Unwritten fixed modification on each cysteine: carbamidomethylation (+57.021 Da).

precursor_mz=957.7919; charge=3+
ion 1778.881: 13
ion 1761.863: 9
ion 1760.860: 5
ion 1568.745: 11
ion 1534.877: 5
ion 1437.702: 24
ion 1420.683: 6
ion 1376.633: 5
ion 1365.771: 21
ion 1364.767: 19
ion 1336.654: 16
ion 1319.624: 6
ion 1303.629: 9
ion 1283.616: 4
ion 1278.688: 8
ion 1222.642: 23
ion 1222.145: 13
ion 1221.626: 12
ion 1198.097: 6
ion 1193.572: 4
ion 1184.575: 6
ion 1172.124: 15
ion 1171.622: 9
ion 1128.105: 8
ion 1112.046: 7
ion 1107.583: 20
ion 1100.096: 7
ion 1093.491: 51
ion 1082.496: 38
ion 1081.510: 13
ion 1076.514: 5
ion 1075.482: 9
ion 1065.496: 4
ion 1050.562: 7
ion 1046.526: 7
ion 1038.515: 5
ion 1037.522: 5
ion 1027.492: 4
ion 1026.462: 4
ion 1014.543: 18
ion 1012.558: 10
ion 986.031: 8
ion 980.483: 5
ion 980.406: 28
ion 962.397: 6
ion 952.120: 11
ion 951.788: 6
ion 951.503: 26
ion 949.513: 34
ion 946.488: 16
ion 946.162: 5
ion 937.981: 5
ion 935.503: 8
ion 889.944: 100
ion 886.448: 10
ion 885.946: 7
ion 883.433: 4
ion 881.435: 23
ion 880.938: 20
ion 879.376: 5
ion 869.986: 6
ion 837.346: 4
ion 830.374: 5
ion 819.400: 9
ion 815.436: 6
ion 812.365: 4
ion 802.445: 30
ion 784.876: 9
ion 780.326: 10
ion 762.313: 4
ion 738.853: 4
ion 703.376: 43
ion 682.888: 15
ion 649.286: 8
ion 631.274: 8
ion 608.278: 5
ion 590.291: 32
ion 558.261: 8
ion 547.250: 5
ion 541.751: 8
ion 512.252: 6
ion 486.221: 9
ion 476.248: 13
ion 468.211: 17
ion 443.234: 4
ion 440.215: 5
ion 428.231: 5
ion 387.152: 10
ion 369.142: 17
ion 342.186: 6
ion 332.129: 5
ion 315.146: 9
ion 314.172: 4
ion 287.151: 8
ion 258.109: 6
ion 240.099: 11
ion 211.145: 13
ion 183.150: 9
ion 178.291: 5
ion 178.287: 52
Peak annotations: internal-IP-28 183.150, internal-IP 211.145, b2-18 240.099, b2 258.109, internal-GE(+14.02)I 314.172, internal-MGE(+14.02) 332.129, internal-PLM 342.186, b3-18 369.142, b3 387.152, internal-PLMT 443.234, b4-18 468.211, y4 476.248, b4 486.221, internal-PLMTD 558.261, y5 590.291, b5-18 631.274, b5 649.286, y6 703.376, b6-18 762.313, b6 780.326, y14^2 784.876, y7 802.445, b7 837.346, y16-18^2 880.938, y16-17^2 881.435, y16^2 889.944, y17-17^2 937.981, y17^2 946.488, y8 949.513, precursor-18^3 951.788, precursor-17^3 952.120, b8-18 962.397, b8 980.406, y19-18^2 1037.522, y19^2 1046.526, y9 1050.562, a9 1065.496, b9-18 1075.482, b9 1093.491, y10 1107.583, y20^2 1112.046, y21-18^2 1184.575, y21^2 1193.572, y11 1221.626, b11 1303.629, y12-17 1319.624, y12 1336.654, y13-17 1420.683, y13 1437.702, y14 1568.745, y16-18 1760.860, y16-17 1761.863, y16 1778.881
First choice: EQEVYMGE(+14.02)IPLMTDNGTFVINGTE(+14.02)R, probability 85%
Modified residues: methylation on E8 and methylation on E24; Elemental formula: C124H195N31O43S2; Monoisotopic mass: 2870.3466 Da; Explained intensity: 61%; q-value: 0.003; Source protein: DNA-directed RNA polymerase subunit beta (rpoB, P0A8V4); Observed mass: 2870.354 Da

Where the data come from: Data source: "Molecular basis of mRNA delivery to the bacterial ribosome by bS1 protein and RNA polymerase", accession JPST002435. The sample derives from Escherichia coli. Conditions of this sample: fraction: peptide SEC fraction 7. Digestion was done with trypsin. The peptide ions were fragmented by HCD; the mass spectrometer was Orbitrap Fusion Lumos.